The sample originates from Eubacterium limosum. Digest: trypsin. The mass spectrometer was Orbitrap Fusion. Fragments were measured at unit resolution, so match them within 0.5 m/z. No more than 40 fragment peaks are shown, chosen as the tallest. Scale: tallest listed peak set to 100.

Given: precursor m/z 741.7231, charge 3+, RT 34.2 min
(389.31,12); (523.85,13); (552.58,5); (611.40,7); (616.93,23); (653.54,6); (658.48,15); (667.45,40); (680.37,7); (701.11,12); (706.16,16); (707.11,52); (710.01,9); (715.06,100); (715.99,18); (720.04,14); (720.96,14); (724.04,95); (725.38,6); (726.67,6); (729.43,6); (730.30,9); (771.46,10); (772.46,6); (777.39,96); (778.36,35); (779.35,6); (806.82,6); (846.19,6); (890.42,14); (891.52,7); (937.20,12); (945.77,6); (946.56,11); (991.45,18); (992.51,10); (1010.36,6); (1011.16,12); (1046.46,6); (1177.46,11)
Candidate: RLVELC(+57.02)FQGETLPFTVEGK
Reliability: 0.99
Mods: carbamidomethylation on C6
Molecular formula: C100H159N25O30S
Calculated monoisotopic mass: 2222.1405 Da
Intensity explained: 74%
Protein: DUF111 family protein (B2M23_11050, A0AAC9W3G2)
Residues: 96-114
Protein's organism: Eubacterium limosum
Neutral mass: 2222.147 Da
Order not fixed by the main ion series: R1-L5, G9-E10, T15-E17, G18-K19
Ion assignments:
389.31  y(7)^2
523.85  b(8)^2
611.40  b(5)
616.93  b(10)^2
653.54  y(12)^2
658.48  b(11)-18^2
667.45  b(11)^2
680.37  y(6)
715.06  b(12)-18^2
724.04  b(12)^2
726.67  y(13)^2
771.46  b(6)
777.39  y(7)
778.36  y(7) iso1
806.82  y(14)^2
846.19  b(14)^2
890.42  y(8)
891.52  y(8) iso1
937.20  b(16)-18^2
991.45  y(9)
992.51  y(9) iso1
1010.36  b(17)^2
1046.46  b(8)
1177.46  y(11)